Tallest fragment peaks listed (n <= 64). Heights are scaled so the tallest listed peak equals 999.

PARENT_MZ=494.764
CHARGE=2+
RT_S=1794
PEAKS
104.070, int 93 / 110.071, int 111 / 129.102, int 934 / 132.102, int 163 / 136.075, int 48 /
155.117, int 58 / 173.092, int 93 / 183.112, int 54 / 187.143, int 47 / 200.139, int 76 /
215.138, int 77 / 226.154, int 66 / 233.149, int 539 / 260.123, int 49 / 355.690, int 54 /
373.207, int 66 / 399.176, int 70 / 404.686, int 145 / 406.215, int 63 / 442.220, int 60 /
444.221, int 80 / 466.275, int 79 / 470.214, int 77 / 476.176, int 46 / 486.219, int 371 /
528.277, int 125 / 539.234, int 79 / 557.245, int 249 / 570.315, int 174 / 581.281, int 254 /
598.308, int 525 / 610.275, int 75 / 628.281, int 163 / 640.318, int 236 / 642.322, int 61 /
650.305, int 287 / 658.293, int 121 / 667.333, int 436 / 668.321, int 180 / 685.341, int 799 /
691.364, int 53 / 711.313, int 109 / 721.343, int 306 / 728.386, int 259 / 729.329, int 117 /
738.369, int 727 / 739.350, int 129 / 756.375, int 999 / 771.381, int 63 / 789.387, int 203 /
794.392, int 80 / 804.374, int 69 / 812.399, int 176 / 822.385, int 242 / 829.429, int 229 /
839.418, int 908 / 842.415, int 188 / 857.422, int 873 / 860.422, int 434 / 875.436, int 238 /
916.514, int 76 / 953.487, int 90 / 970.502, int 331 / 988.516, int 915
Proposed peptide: KAFNHSATL (confidence 99%)
Modified residues: none; Matched intensity: 65%; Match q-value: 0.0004; From protein: Zinc finger protein 93 (ZNF93, P35789); Location: 572-580; Order not fixed by the main ion series: none
Fragment ions:
110.071	imm H
132.102	y1
173.092	internal AT
183.112	b2-NH3
200.139	b2
215.138	y2-H2O
233.149	y2
260.123	internal SAT
373.207	y4-H2O
399.176	internal FNH
444.221	b4-NH3
470.214	internal AFNH
528.277	y5
570.315	a5
581.281	b5-NH3
598.308	b5
642.322	y6
667.333	b6-H2O
685.341	b6
728.386	a7
738.369	b7-H2O
739.350	b7-NH3
756.375	b7
771.381	y7-H2O
789.387	y7
829.429	a8
839.418	b8-H2O
842.415	y8-H2O
857.422	b8
860.422	y8
988.516	prec

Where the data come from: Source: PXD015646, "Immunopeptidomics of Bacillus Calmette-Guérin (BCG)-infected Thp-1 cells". Experimental condition: organism: Homo sapiens infected with Mycobacterium bovis BCG; strain: THP-1; material: macrophage-like cells (PMA-differentiated); treatment: infection with BCG-GFP; extract: HLA class I-bound peptides (W6/32 immunoprecipitation); fraction: pooled odd HPLC fractions. The peptides were analyzed without enzymatic digestion. The instrument in this experiment was Orbitrap Fusion Lumos.